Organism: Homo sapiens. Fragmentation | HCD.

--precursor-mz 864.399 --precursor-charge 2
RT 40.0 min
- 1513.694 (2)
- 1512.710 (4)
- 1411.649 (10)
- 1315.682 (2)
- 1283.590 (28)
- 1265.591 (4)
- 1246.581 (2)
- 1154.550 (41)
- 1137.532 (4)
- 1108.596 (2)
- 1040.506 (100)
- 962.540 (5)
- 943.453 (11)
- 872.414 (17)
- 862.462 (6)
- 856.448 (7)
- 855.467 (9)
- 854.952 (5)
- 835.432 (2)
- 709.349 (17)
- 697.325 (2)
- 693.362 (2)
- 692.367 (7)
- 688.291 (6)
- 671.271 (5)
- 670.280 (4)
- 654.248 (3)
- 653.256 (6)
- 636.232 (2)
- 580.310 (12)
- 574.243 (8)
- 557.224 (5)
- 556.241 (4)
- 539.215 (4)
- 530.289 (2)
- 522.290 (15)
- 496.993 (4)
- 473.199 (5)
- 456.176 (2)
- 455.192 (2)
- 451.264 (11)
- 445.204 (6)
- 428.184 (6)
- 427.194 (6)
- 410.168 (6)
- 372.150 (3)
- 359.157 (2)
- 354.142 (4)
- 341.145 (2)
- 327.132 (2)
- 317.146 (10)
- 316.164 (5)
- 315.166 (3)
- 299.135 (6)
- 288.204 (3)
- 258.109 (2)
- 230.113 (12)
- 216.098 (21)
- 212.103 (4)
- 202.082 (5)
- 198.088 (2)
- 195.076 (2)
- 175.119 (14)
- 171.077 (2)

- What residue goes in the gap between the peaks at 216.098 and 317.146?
  Observed 101.048, residue mass 101.048, matched to threonine (T).

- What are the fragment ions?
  {"175.119": "y(1) +R", "288.204": "y(2) +I", "451.264": "y(3) +Y", "580.310": "y(4) +E", "709.349": "y(5) +E", "872.414": "y(6) +Y", "943.453": "y(7) +A", "1040.506": "y(8) +P", "1154.550": "y(9) +N", "1283.590": "y(10) +E", "1411.649": "y(11) +Q", "1512.710": "y(12) +T", "216.098": "b(2) +TN", "317.146": "b(3) +T", "445.204": "b(4) +Q", "574.243": "b(5) +E", "688.291": "b(6) +N", "1137.532": "y(9)-17", "1265.591": "y(10)-18", "697.325": "y(11)-18^2", "198.088": "b(2)-18", "299.135": "b(3)-18", "427.194": "b(4)-18", "556.241": "b(5)-18", "557.224": "b(5)-17", "670.280": "b(6)-18", "671.271": "b(6)-17", "212.103": "internal NP", "230.113": "internal TQ", "258.109": "internal QE", "341.145": "internal ENP", "354.142": "internal QEN-18", "359.157": "internal TQE", "372.150": "internal QEN", "473.199": "internal NTQE"}

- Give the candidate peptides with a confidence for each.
  1. TNTQENPAYEEYIR [high]